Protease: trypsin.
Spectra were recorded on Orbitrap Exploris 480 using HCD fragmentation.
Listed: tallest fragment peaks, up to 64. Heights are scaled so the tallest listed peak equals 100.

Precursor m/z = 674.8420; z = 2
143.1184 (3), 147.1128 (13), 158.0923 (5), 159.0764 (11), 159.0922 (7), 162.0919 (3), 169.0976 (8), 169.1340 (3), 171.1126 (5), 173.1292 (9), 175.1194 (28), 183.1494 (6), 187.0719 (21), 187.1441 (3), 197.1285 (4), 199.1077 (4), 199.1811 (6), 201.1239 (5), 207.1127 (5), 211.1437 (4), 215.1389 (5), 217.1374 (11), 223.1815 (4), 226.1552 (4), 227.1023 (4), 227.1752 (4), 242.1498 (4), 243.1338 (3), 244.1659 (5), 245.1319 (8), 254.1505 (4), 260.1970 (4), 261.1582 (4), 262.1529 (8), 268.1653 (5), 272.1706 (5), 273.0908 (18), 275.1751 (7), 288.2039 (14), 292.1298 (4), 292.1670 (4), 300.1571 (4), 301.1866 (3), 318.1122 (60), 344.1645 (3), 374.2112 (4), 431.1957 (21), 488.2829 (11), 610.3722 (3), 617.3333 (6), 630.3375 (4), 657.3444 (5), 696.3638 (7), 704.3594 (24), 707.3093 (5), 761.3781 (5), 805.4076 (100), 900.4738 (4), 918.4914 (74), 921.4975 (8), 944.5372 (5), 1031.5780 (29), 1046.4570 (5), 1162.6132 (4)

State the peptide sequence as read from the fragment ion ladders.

The precursor ion (m/z 674.8420, charge 2+) has a neutral mass of 1347.669 Da.

y ladder from the C-terminus, baseline water + proton = 19.018:
y1 175.1194: +156.1016 = R
y2 288.2039: +113.0845 = L/I
y4 488.2829: +200.0790 = a gap that fits A + E (order open)
y5 617.3333: +129.0504 = E
y6 704.3594: +87.0261 = S
y7 805.4076: +101.0482 = T
y8 918.4914: +113.0838 = L/I
y9 1031.5780: +113.0866 = L/I
y10 1162.6132: +131.0352 = M
From the last y ion to the intact peptide (MH+): 186.06 = a gap that fits W, or A + D, or E + G (order open)

b series (read from the N-terminus; start 1.007, a proton):
b? 187.0719: +186.0646 = a gap that fits W, or A + D, or E + G (order open)
b? 318.1122: +131.0403 = M
b? 431.1957: +113.0835 = L/I

What the steps support is <186.0646>MLLTSE<200.0790>LR; they leave the rest open. L = Leu or Ile.

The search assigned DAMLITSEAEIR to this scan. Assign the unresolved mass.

DA accounts for the 186.0646 gap (calc. 186.064).
AE accounts for the 200.0790 gap (calc. 200.080).
Calculated mass 1347.670 Da; observed 1347.669 Da.

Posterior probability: 0.99
Identified fragments: y1 = 175.1194 | y2 = 288.2039 | y4 = 488.2829 | y5 = 617.3333 | y6 = 704.3594 | y7 = 805.4076 | y8 = 918.4914 | y9 = 1031.5780 | y10 = 1162.6132 | b2 = 187.0719 | b3 = 318.1122 | b4 = 431.1957 | y1-NH3 = 158.0923 | y8-H2O = 900.4738 | a2 = 159.0764 | internal IT-CO = 187.1441 | internal IT-H2O = 197.1285 | internal LI-CO = 199.1811 | internal IT = 215.1389 | internal ML-CO = 217.1374 | internal LI = 227.1752 | internal EI = 243.1338 | internal ML = 245.1319